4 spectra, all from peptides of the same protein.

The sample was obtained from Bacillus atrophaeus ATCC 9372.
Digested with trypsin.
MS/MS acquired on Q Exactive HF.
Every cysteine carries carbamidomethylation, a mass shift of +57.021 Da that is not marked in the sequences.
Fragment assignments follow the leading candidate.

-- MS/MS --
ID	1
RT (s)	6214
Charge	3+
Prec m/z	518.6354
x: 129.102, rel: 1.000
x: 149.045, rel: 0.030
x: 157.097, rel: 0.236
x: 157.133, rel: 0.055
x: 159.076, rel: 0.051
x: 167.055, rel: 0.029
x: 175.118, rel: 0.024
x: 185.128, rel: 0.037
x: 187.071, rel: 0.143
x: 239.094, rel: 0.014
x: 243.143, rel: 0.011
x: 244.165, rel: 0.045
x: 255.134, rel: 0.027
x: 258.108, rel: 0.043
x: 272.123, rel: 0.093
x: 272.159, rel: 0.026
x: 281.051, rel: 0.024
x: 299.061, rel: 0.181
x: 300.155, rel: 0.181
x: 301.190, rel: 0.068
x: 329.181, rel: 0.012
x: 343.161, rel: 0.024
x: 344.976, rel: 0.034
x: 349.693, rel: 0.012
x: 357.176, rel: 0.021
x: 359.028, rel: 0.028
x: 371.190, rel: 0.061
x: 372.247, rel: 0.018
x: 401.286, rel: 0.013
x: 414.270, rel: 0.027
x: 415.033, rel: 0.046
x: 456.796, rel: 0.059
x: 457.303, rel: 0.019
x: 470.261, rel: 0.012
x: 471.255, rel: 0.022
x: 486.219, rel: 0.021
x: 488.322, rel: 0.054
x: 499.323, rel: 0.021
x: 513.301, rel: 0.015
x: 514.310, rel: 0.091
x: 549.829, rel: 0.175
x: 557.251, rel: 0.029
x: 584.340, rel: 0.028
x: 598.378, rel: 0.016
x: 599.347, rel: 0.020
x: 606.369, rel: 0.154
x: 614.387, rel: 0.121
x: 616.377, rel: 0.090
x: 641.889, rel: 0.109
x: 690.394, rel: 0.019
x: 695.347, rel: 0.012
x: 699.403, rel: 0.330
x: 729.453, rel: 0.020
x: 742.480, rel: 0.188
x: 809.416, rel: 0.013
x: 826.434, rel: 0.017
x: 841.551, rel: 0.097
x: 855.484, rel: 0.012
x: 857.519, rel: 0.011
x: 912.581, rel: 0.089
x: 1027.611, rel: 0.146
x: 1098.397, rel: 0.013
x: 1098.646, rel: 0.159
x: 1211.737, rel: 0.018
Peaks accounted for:
* 244.165 = y2 +PK
* 301.190 = y3 +G
* 414.270 = y4 +L
* 614.387 = y6 +VT
* 742.480 = y7 +K
* 841.551 = y8 +V
* 912.581 = y9 +A
* 456.796 = y9(2+)
* 1027.611 = y10 +D
* 514.310 = y10(2+)
* 1098.646 = y11 +A
* 549.829 = y11(2+)
* 1211.737 = y12 +L
* 606.369 = y12(2+)
* 641.889 = y13(2+) +A
* 699.403 = y14(2+) +D
* 157.097 = b2 +GV
* 272.123 = b3 +D
* 343.161 = b4 +A
* 690.394 = y14-H2O(2+)
* 129.102 = a2
* 157.133 = int(AL-CO)
* 159.076 = int(DA-CO)
* 185.128 = int(AL)
* 187.071 = int(DA)
* 258.108 = int(ADA)
* 272.159 = int(TLG)
* 300.155 = int(DAL)
* 357.176 = int(ADAV)
* 371.190 = int(DALA)
Best match: GVDALADAVKVTLGPK (confidence 0.99)

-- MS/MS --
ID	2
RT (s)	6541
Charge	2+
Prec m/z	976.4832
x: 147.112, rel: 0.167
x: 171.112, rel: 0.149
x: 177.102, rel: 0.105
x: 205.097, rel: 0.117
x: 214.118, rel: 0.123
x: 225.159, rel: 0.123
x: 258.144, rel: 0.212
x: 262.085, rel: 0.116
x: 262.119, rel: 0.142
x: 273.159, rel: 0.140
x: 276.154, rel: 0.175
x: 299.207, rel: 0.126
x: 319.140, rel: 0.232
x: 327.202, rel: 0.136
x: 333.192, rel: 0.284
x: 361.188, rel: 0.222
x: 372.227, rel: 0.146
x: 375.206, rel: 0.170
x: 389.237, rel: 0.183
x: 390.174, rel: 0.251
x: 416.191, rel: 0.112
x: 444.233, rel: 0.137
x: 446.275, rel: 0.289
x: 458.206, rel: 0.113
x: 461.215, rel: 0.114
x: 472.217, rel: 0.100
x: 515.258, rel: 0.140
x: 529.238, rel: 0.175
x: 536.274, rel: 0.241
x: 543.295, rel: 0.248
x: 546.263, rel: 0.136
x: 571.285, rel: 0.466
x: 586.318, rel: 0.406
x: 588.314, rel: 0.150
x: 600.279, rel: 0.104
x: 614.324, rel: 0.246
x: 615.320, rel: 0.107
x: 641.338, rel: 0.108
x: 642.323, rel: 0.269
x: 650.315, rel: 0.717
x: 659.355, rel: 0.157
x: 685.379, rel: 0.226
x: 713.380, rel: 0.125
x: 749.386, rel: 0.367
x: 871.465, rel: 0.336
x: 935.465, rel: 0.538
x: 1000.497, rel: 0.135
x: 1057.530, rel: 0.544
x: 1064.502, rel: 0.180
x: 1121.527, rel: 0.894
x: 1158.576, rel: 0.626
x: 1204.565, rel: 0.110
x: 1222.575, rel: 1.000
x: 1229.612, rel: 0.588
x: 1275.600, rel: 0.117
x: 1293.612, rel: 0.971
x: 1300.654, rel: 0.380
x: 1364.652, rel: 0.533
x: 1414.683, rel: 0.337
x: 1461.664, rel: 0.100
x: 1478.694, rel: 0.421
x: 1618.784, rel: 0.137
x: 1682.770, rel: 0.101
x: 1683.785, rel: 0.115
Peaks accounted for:
* 147.112 = y1 +K
* 276.154 = y2 +E
* 389.237 = y3 +I
* 536.274 = y4 +M(+15.99)
* 650.315 = y5 +N
* 749.386 = y6 +V
* 935.465 = y7 +W
* 1064.502 = y8 +E
* 1121.527 = y9 +G
* 1222.575 = y10 +T
* 1293.612 = y11 +A
* 1364.652 = y12 +A
* 1478.694 = y13 +N
* 1682.770 = y15 +GF
* 171.112 = b2 +IG
* 327.202 = b4 +VG
* 588.314 = b6 +FN
* 659.355 = b7 +A
* 258.144 = y2-H2O
* 586.318 = y5-CH4SO
* 871.465 = y7-CH4SO
* 1057.530 = y9-CH4SO
* 1158.576 = y10-CH4SO
* 1204.565 = y10-H2O
* 1229.612 = y11-CH4SO
* 1275.600 = y11-H2O
* 1300.654 = y12-CH4SO
* 1461.664 = y13-NH3
* 1618.784 = y15-CH4SO
* 571.285 = b6-NH3
* 641.338 = b7-H2O
* 642.323 = b7-NH3
* 299.207 = a4
* 177.102 = int(GF-CO)
* 205.097 = int(GF)
* 214.118 = int(VN)
* 262.085 = int(NM(+15.99))
* 262.119 = int(FN)
* 319.140 = int(GFN)
* 361.188 = int(GVGF)
* 390.174 = int(GFNA)
* 472.217 = int(GEWV)
* 529.238 = int(EWVN)
* 1683.785 = y15 isotope
Best match: IGVGFNAATGEWVNM(+15.99)IEK (confidence 0.99)

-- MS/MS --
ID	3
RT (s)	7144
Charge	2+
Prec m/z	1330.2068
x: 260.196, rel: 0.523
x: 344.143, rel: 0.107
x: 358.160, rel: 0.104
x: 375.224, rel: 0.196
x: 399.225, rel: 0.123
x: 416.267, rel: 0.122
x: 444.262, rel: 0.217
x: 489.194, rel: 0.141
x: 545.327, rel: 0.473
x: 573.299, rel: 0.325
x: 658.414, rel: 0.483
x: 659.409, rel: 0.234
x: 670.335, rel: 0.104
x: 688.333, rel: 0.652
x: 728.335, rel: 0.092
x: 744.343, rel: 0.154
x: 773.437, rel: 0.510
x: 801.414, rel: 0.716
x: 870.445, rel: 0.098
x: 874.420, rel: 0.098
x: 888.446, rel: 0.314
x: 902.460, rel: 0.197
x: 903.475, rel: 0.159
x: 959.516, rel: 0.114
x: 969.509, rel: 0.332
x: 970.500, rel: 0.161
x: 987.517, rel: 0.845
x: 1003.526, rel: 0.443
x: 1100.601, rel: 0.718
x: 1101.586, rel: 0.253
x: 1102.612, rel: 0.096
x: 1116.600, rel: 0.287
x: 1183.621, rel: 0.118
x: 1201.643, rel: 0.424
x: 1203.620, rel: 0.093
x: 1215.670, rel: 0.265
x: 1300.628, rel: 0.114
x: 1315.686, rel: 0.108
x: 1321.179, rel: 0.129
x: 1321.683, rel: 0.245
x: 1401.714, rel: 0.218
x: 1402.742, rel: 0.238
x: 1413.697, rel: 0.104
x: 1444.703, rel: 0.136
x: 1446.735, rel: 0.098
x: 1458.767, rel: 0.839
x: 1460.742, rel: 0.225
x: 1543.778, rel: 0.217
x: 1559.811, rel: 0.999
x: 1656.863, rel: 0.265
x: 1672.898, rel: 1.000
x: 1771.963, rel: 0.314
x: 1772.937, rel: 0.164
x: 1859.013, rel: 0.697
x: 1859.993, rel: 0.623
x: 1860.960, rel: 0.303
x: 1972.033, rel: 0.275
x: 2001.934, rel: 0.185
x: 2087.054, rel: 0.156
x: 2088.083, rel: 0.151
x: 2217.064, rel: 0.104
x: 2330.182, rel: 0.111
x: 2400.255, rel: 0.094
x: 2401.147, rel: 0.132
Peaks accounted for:
* 260.196 = y2 +LK
* 375.224 = y3 +D
* 545.327 = y5 +GL
* 658.414 = y6 +L
* 773.437 = y7 +D
* 1003.526 = y9 +TE
* 1116.600 = y10 +I
* 1215.670 = y11 +V
* 1458.767 = y14 +GGE
* 1559.811 = y15 +T
* 1672.898 = y16 +L
* 1771.963 = y17 +V
* 1859.013 = y18 +S
* 444.262 = b4
* 573.299 = b5 +E
* 688.333 = b6 +D
* 801.414 = b7 +I
* 888.446 = b8 +S
* 987.517 = b9 +V
* 1100.601 = b10 +L
* 1201.643 = b11 +T
* 1315.686 = b13 +GG
* 1543.778 = b15 +EV
* 1656.863 = b16 +I
* 870.445 = b8-H2O
* 969.509 = b9-H2O
* 970.500 = b9-NH3
* 1183.621 = b11-H2O
* 416.267 = a4
* 959.516 = a9
* 1321.179 = precursor-H2O(2+)
* 1321.683 = precursor-NH3(2+)
* 358.160 = int(LED)
* 399.225 = int(GEVI)
Best match: KAMLEDISVLTGGEVITEDLGLDLK (confidence 0.99)

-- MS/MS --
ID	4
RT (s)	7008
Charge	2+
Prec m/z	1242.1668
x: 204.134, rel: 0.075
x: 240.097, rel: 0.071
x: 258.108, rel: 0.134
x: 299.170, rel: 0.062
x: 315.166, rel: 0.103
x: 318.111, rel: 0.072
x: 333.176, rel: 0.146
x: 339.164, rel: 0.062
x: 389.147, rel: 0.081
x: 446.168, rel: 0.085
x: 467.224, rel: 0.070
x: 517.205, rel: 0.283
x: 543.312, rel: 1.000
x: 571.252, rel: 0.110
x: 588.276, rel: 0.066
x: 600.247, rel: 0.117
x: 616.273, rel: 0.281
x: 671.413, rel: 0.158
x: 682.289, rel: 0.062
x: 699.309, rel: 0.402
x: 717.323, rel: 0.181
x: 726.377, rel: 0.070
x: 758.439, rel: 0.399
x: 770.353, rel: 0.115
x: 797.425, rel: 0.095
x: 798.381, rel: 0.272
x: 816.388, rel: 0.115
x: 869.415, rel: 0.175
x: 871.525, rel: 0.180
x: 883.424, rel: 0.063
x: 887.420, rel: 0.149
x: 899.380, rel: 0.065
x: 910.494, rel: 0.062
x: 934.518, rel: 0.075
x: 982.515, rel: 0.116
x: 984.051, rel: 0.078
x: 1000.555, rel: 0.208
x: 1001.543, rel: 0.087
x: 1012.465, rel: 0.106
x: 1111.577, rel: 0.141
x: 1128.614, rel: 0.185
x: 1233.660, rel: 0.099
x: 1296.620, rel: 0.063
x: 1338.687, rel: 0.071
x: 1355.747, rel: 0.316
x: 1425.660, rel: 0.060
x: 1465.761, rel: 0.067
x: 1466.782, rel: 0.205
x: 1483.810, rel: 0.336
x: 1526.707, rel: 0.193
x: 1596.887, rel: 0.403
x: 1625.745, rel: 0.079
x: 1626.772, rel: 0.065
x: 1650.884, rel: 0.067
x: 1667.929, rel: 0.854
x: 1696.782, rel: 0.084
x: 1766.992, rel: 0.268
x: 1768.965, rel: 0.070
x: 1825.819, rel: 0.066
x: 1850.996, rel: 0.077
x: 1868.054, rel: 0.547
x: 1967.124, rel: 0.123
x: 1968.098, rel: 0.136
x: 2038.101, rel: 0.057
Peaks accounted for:
* 204.134 = y2 +GK
* 333.176 = y3 +E
* 543.312 = y5 +PI
* 671.413 = y6 +K
* 758.439 = y7 +S
* 871.525 = y8 +I
* 1000.555 = y9 +E
* 1128.614 = y10 +Q
* 1355.747 = y12 +NL
* 1483.810 = y13 +Q
* 1596.887 = y14 +I
* 1667.929 = y15 +A
* 1766.992 = y16 +V
* 1868.054 = y17 +T
* 934.518 = y17(2+)
* 1967.124 = y18 +V
* 984.051 = y18(2+)
* 318.111 = b3 +GME
* 446.168 = b4 +Q
* 517.205 = b5 +A
* 616.273 = b6 +V
* 717.323 = b7 +T
* 816.388 = b8 +V
* 887.420 = b9 +A
* 315.166 = y3-H2O
* 1466.782 = y13-NH3
* 1650.884 = y15-NH3
* 1850.996 = y17-NH3
* 699.309 = b7-H2O
* 798.381 = b8-H2O
* 869.415 = b9-H2O
* 1465.761 = b14-H2O
* 588.276 = a6
* 1233.660 = precursor-NH3(2+)
* 240.097 = int(EQ-H2O)
* 258.108 = int(EQ)
* 299.170 = int(QAV)
* 389.147 = int(MEQ)
Best match: GMEQAVTVAIQNLQEISKPIEGK (confidence 0.99)

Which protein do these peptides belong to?
Chaperonin GroEL (groEL, A0ABM5LTA9).

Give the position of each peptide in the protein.
GVDALADAVKVTLGPK (18-33), GMEQAVTVAIQNLQEISKPIEGK (118-140), KAMLEDISVLTGGEVITEDLGLDLK (284-308), IGVGFNAATGEWVNMIEK (471-488).

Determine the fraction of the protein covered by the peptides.
They account for 82 of the protein's 544 residues (15%).